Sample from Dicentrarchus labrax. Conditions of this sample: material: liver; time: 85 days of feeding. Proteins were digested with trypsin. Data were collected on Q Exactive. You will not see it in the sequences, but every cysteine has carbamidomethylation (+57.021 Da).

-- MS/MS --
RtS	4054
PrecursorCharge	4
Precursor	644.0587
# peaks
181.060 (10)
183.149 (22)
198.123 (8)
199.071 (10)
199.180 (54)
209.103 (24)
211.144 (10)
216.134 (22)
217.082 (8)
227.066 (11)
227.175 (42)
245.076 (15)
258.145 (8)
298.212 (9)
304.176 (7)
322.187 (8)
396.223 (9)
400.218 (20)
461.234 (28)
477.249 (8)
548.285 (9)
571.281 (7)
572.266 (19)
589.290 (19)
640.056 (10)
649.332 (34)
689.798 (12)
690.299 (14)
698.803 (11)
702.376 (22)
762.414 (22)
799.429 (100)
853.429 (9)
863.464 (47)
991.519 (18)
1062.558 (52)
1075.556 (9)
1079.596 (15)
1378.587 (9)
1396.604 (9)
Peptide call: EDFKDRVDEFDYSKPLQGQEK (90%)
Molecular formula: C113H169N29O40 | Calculated mass: 2572.2082 Da | Error: -1.0 ppm | Backbone bonds with an ion: 6 of 20 | Measured neutral mass: 2572.206 Da | Order not shown by the fragments: E1-D2, F3-D11, Y12-K14, G18-K21
Annotation: {"183.149": "internal-PL-CO", "198.123": "internal-SK-H2O", "211.144": "internal-PL", "216.134": "internal-SK", "217.082": "a_2", "227.066": "b_2-H2O", "245.076": "b_2", "258.145": "y_2-H2O", "396.223": "internal-PLQG", "400.218": "y_7^2", "461.234": "y_4", "571.281": "y_5-H2O", "572.266": "y_5-NH3", "589.290": "y_5", "689.798": "b_11-H2O^2", "690.299": "b_11-H2O^2 13C", "698.803": "b_11^2", "702.376": "y_6", "799.429": "y_7", "1378.587": "b_11-H2O", "1396.604": "b_11"}